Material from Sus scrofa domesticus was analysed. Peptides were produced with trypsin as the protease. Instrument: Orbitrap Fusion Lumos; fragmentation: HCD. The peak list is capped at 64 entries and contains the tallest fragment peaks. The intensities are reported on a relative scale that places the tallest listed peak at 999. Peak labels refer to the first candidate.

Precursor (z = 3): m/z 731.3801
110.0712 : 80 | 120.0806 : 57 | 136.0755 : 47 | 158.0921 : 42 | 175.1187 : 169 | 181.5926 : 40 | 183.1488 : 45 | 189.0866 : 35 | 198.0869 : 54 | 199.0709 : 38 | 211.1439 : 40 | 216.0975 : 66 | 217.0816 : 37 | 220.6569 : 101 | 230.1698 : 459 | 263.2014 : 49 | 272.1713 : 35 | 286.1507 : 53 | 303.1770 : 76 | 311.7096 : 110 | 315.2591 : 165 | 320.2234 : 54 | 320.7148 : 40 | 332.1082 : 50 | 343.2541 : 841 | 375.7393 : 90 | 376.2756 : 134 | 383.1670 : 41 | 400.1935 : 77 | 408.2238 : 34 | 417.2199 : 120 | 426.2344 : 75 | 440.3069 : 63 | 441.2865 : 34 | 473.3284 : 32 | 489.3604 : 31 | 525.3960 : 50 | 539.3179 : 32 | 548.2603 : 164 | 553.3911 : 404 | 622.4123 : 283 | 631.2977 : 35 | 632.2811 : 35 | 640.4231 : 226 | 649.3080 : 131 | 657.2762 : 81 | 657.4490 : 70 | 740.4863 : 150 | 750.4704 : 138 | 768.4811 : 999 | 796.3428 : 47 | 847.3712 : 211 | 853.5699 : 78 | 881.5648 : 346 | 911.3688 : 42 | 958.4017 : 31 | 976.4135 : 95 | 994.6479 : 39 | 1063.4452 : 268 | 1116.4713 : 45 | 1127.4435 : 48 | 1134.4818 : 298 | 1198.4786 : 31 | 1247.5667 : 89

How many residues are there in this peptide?
The peptide has 17 residues.

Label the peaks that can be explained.
175.1187 [y1], 303.1770 [y2], 417.2199 [y3], 548.2603 [y4], 649.3080 [y5], 796.3428 [y6], 911.3688 [y7], 1127.4435 [y9], 1198.4786 [y10], 343.2541 [b1], 440.3069 [b2], 553.3911 [b3], 640.4231 [b4], 768.4811 [b5], 881.5648 [b6], 994.6479 [b7], 158.0921 [y1-NH3], 286.1507 [y2-NH3], 400.1935 [y3-NH3], 631.2977 [y5-H2O], 632.2811 [y5-NH3], 847.3712 [y7-CH4SO], 976.4135 [y8-CH4SO], 1063.4452 [y9-CH4SO], 1134.4818 [y10-CH4SO], 1247.5667 [y11-CH4SO], 622.4123 [b4-H2O], 750.4704 [b5-H2O], 315.2591 [a1], 525.3960 [a3], 740.4863 [a5], 853.5699 [a6], 183.1488 [PL-CO internal], 189.0866 [SE-CO internal], 198.0869 [SQ-H2O internal], 199.0709 [SE-H2O internal], 211.1439 [PL internal], 216.0975 [SQ internal], 217.0816 [SE internal], 332.1082 [SED internal], 426.2344 [PLSQ internal], 539.3179 [PLSQL internal], 230.1698 [intact tag]

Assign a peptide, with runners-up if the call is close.
[TMT6plex]-IPLSQLLASEDM[Oxidation]TMNQR
ID confidence: firm, 99%
Other possibilities: none